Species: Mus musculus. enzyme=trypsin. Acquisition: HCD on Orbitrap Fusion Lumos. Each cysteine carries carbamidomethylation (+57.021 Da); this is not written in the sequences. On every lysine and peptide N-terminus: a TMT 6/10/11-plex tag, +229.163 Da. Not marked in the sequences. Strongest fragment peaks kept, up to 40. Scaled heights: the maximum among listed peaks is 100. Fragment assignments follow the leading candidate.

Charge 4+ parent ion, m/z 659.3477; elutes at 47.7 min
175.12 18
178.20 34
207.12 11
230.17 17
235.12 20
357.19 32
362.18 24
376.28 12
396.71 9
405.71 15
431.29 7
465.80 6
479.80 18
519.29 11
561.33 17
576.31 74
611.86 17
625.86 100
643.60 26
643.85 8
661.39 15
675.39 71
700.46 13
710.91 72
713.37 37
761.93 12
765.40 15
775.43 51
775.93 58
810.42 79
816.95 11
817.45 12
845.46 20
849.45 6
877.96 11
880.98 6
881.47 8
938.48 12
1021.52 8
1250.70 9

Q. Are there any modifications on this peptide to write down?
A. Yes, list oxidation on M10.

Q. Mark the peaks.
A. 175.12 y1+ +R; 519.29 y5+; 576.31 y6+ +G; 713.37 y7+ +H; 357.19 y7++; 810.42 y8+ +P; 405.71 y8++; 938.48 y10+ +GA; 479.80 b4++; 561.33 b5++ +Y; 1250.70 b6+ +E; 625.86 b6++; 675.39 b7++ +V; 710.91 b8++ +A; 775.43 b9++ +E; 396.71 y8-H2O++; 1021.52 b14-NH3++; 207.12 internal PH-CO; 235.12 internal PH; 230.17 tag ion; 775.93 b9++ 13C

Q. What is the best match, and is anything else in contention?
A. {"IKEEYEVAEM[Oxidation]GAPHGSASVR": "99%"}